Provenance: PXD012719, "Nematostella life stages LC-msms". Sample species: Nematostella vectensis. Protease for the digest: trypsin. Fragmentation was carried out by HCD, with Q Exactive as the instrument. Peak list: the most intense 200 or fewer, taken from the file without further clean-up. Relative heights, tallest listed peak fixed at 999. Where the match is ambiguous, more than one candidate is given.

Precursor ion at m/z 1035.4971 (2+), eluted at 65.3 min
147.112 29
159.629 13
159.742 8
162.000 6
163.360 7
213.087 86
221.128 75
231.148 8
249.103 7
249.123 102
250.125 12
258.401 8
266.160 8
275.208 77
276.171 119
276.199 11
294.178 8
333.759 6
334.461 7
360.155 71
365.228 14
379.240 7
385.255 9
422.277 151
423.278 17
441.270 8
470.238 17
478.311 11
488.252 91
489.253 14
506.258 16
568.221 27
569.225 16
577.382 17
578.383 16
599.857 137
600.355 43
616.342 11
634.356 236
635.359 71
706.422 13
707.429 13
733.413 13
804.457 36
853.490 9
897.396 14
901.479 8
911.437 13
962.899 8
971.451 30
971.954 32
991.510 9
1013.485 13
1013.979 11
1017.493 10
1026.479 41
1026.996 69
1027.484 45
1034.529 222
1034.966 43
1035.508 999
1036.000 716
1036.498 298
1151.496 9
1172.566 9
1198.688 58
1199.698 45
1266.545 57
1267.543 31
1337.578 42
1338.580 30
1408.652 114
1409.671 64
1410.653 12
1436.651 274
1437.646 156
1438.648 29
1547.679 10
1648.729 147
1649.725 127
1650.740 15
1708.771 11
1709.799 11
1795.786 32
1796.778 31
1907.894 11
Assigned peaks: 147.11 (y1) | 213.09 (int PD) | 221.13 (a2) | 249.12 (b2) | 250.13 (b2 13C) | 275.21 (y2) | 276.17 (int FK) | 360.16 (int PDF) | 422.28 (y3) | 423.28 (y3 13C) | 488.25 (int PDFK) | 489.25 (int PDFK 13C) | 616.34 (y5-H2O) | 634.36 (y5) | 635.36 (y5 13C) | 733.41 (y6) | 804.46 (y7) | 901.48 (y8-H2O) | 911.44 (y15++) | 1026.48 (p-H2O++) | 1027.00 (p-NH3++) | 1151.50 (b9) | 1266.55 (b10) | 1267.54 (b10 13C) | 1337.58 (b11) | 1338.58 (b11 13C) | 1408.65 (a12) | 1436.65 (b12) | 1437.65 (b12 13C) | 1438.65 (b12 13C2) | 1648.73 (b14) | 1649.73 (b14 13C) | 1650.74 (b14 13C2) | 1708.77 (y14) | 1795.79 (b15) | 1796.78 (b15 13C)
Best hit: TFIC(cam)TENERDAVPDFKK, 99%
Chemical formula: C90H140N24O30S
Calculated monoisotopic mass: 2068.9888 Da
Precursor mass error: -4.4 ppm
Backbone bonds with an ion: 9 of 16
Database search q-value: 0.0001
From protein: phosphoenolpyruvate carboxykinase (GTP) (NEMVEDRAFT_v1g103590, A7S418)
Organism: Nematostella vectensis
Residues whose order the peaks leave open: T1-F2, C4-R9, P13-D14